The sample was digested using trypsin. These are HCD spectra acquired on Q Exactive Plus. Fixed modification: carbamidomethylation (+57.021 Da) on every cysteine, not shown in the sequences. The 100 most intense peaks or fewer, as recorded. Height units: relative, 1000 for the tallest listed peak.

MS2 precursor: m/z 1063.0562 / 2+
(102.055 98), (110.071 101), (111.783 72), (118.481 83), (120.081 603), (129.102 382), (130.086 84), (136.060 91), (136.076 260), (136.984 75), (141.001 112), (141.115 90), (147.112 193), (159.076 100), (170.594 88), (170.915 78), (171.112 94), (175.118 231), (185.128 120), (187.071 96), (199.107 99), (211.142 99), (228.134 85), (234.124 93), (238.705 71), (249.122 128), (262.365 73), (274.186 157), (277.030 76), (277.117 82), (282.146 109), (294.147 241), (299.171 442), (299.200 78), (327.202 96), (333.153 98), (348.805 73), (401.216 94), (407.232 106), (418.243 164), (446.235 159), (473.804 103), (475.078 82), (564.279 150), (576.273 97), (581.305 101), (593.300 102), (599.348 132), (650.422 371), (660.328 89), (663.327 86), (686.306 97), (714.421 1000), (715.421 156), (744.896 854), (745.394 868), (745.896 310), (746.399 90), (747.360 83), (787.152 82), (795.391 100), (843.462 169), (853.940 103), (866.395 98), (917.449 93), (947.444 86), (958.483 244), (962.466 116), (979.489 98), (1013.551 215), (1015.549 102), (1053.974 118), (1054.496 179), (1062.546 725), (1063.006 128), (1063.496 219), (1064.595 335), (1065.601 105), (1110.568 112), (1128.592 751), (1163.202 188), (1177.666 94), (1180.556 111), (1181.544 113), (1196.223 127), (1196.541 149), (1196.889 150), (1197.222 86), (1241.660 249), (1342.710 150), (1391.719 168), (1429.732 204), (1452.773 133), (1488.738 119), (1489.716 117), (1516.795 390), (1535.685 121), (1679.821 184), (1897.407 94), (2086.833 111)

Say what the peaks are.
m/z 147.112: y1 +K
m/z 294.147: y2 +M(ox)
m/z 407.232: y3 +L
m/z 714.421: y6 +PPL
m/z 843.462: y7 +E
m/z 958.483: y8 +D
m/z 1128.592: y10 +GL
m/z 1241.660: y11 +L
m/z 1342.710: y12 +T
m/z 1516.795: y14 +SS
m/z 185.128: b2 +LA
m/z 299.171: b3 +N
m/z 446.235: b4 +F
m/z 129.102: y1-H2O
m/z 130.086: y1-NH3
m/z 277.117: y2-NH3
m/z 650.422: y6-CH4SO
m/z 1064.595: y10-CH4SO
m/z 1110.568: y10-H2O
m/z 962.466: y17-NH3(2+)
m/z 282.146: b3-NH3
m/z 866.395: b8-H2O
m/z 979.489: b9-H2O
m/z 418.243: a4
m/z 333.153: int ANF
m/z 102.055: immonium E
m/z 120.081: immonium F
m/z 136.076: immonium Y
m/z 715.421: y6 isotope
m/z 1065.601: y10-CH4SO isotope

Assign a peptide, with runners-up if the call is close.
LANFYSSTLGLDEPPLLM(ox)K
Assignment confidence: 90%

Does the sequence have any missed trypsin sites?
Zero missed sites.

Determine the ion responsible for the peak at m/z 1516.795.
At m/z 1516.795: y14, corresponding to the last 14 residues (SSTLGLDEPPLLMK), charge 1+.

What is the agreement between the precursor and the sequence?
The computed m/z is 1063.0479; the error is therefore +7.8 ppm.